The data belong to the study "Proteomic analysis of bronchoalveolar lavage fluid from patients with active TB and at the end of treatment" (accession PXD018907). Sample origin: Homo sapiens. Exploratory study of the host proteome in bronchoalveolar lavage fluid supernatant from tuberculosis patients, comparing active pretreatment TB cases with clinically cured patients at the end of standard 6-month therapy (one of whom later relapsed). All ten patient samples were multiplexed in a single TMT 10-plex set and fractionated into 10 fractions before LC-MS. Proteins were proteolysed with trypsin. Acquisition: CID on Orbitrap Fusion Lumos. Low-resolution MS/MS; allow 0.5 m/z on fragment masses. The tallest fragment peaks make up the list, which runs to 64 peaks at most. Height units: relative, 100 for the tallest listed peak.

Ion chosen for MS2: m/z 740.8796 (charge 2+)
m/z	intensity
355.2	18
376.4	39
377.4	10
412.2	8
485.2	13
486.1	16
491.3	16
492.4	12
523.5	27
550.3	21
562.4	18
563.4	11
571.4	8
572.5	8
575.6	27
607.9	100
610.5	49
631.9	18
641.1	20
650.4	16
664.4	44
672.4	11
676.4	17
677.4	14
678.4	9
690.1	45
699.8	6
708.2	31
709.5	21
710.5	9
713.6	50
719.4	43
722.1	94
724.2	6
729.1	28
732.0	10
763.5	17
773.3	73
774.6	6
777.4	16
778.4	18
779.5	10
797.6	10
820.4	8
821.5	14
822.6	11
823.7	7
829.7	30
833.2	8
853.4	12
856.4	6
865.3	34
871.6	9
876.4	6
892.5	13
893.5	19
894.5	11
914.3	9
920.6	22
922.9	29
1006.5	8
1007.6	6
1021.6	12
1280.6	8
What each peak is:
m/z 376.4: y1+ +K(+229.16)
m/z 523.5: y2+ +F
m/z 610.5: y3+ +S
m/z 773.3: y4+ +Y
m/z 920.6: y5+ +F
m/z 1021.6: y6+ +T
m/z 1280.6: y9+ +GSD
m/z 641.1: y9++
m/z 708.2: b7+
m/z 871.6: b8+ +Y
m/z 853.4: b8-H2O+
m/z 732.0: precursor-H2O++
m/z 377.4: y1+ isotope
Likeliest peptide: TVGSDTFYSFK(+229.16) (0.99)
Modifications: a TMT 6/10/11-plex tag on K11 | Calculated mass: 1479.7449 Da | Protein: Kininogen-1 (KNG1, P01042) | Protein's organism: Homo sapiens | Stretches of unproven order: T1-V2, G3-D5